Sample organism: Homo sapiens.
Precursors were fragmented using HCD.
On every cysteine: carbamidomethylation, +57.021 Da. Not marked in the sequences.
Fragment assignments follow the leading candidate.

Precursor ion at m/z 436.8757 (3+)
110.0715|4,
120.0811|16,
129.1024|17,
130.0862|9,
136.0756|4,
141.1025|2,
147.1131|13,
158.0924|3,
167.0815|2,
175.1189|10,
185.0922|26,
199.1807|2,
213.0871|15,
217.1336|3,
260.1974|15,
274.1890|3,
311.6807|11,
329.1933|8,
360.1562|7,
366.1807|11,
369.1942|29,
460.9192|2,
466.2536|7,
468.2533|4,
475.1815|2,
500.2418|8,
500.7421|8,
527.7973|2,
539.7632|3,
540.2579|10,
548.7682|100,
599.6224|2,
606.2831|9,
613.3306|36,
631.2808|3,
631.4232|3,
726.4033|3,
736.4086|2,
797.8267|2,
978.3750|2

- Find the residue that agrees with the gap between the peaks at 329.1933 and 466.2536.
  That is a gap of 137.0603, so it matches histidine (H) (residue mass 137.0589).

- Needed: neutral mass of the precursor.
  Take the m/z, subtract 1.00728, multiply what remains by 3, and you get 1307.605 Da.

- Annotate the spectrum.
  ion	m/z
y1 +R	175.1189
y3 +PG	329.1933
y4 +H	466.2536
y5++ +R	311.6807
y6++ +D	369.1942
y8++ +FD	500.2418
y9++ +P	548.7682
y9+++	366.1807
y10++ +D	606.2831
b2 +PD	213.0871
y1-NH3	158.0924
y9-H2O++	539.7632
y9-NH3++	540.2579
a2	185.0922
internal DPF	360.1562
internal DPFD	475.1815
internal PFDDR	631.2808
imm H	110.0715
imm F	120.0811
y8++ M+1	500.7421

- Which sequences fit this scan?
  PDPFDDRHPGR
Conf.: 99%